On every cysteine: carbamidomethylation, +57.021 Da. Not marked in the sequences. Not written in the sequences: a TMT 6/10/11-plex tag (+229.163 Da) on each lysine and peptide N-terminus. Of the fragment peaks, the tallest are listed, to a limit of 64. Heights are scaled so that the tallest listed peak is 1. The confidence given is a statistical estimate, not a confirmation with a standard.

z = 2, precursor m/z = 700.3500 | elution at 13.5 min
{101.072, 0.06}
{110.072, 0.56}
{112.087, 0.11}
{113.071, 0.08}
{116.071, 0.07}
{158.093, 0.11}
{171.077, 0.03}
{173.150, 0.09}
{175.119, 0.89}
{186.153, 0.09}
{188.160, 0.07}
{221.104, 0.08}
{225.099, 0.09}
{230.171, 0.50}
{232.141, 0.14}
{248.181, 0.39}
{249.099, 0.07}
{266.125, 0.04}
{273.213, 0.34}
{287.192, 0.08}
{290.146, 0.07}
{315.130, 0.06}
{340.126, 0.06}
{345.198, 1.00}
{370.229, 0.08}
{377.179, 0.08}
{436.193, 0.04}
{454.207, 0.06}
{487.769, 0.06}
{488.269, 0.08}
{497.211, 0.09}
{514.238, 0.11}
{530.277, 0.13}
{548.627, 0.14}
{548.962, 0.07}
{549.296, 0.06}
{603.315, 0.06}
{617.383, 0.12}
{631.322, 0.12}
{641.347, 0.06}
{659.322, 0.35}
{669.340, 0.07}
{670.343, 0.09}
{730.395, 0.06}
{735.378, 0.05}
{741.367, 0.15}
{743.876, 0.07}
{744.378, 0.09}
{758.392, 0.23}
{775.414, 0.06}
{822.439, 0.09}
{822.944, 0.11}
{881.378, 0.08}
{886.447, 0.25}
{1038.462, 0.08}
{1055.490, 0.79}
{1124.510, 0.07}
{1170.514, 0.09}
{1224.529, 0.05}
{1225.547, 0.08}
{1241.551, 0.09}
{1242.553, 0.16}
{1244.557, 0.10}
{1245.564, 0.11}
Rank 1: DGQEVQHSDR, probability 0.90
Precursor mass error: +11.7 ppm; Matched intensity: 61%; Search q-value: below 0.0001; Protein match: Titin (Ttn, A2ASS6); Residues: 2397-2406; Organism: Mus musculus; Residues whose order the peaks leave open: G2-Q3
Peak annotations:
175.119 → y1
290.146 → y2
377.179 → y3
514.238 → y4
741.367 → y6
1055.490 → y9
345.198 → b1
530.277 → b3
659.322 → b4
758.392 → b5
886.447 → b6
158.093 → y1-NH3
497.211 → y4-NH3
1038.462 → y9-NH3
631.322 → a4
730.395 → a5
225.099 → HS internal
266.125 → QH internal
315.130 → GQE internal
340.126 → HSD internal
101.072 → imm Q
110.072 → imm H
112.087 → imm R-NH3
230.171 → intact tag

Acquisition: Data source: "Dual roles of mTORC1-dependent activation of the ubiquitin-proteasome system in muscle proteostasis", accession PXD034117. The specimen is from Mus musculus. Experimental condition: material: skeletal muscle. Proteins were proteolysed with trypsin. Analysis was carried out on Q Exactive HF.